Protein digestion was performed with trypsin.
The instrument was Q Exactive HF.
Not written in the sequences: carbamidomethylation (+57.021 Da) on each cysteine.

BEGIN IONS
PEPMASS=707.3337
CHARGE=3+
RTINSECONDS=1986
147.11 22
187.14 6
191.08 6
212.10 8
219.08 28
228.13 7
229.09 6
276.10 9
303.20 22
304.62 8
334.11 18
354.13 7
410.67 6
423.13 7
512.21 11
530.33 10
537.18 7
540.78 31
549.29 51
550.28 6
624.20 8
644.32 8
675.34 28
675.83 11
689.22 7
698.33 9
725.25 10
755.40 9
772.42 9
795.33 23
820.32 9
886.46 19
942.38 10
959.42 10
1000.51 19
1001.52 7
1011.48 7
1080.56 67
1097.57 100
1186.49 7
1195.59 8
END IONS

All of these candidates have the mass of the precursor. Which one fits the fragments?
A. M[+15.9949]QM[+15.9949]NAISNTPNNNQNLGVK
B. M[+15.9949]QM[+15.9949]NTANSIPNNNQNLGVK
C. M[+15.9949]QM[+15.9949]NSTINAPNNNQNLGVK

C, sequence M[+15.9949]QM[+15.9949]NSTINAPNNNQNLGVK. Totals of matched b and y ions: 11 for A, 11 for B and 13 for C.

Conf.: almost certain
Annotated peaks: 147.11 y1 | 212.10 b2-64 | 228.13 internal IN | 229.09 internal NN | 276.10 b2 | 303.20 y3 | 423.13 b3 | 530.33 y5 | 537.18 b4 | 540.78 y10-17^2 | 549.29 y10^2 | 624.20 b5 | 725.25 b6 | 755.40 y7-17 | 772.42 y7 | 820.32 b7-18 | 886.46 y8 | 959.42 b9-64 | 1000.51 y9 | 1080.56 y10-17 | 1097.57 y10